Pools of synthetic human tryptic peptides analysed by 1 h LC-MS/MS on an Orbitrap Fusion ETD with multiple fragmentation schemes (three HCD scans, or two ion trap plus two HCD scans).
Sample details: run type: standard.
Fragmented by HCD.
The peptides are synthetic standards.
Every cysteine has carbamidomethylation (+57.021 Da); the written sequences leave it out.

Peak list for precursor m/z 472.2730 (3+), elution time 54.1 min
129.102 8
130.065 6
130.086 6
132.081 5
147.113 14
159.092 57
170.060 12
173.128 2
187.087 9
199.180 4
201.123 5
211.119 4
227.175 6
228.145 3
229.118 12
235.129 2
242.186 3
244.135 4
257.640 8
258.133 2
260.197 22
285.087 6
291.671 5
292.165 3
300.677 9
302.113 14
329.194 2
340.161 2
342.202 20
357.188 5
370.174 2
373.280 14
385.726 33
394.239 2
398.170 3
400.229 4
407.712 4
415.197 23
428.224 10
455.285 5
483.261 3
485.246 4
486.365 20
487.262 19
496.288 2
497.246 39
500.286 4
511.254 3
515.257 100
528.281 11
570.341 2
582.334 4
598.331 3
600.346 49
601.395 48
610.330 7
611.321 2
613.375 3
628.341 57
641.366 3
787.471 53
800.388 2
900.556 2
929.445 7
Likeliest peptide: AREASIWDLLLK (99%)
Modified residues: none
Elemental formula: C65H107N17O18
Calculated mass: 1413.7980 Da
Mass error: -0.6 ppm
Share of listed intensity explained: 87%
Residues whose order the peaks leave open: A1-R2
What each peak is:
mz,ion
147.113,y1
260.197,y2
373.280,y3
486.365,y4
601.395,y5
787.471,y6
394.239,y6^2+
900.556,y7
228.145,b2
357.188,b3
428.224,b4
515.257,b5
258.133,b5^2+
628.341,b6
407.712,b7^2+
929.445,b8
129.102,y1-H2O
130.086,y1-NH3
242.186,y2-H2O
385.726,y6-NH3^2+
211.119,b2-NH3
340.161,b3-NH3
497.246,b5-H2O
610.330,b6-H2O
329.194,a3
400.229,a4
487.262,a5
600.346,a6
173.128,int(SI-CO)
199.180,int(LL-CO)
201.123,int(SI)
227.175,int(LL)
229.118,int(DL)
302.113,int(WD)
342.202,int(DLL)
415.197,int(IWD)
455.285,int(DLLL)
528.281,int(IWDL)
159.092,W immonium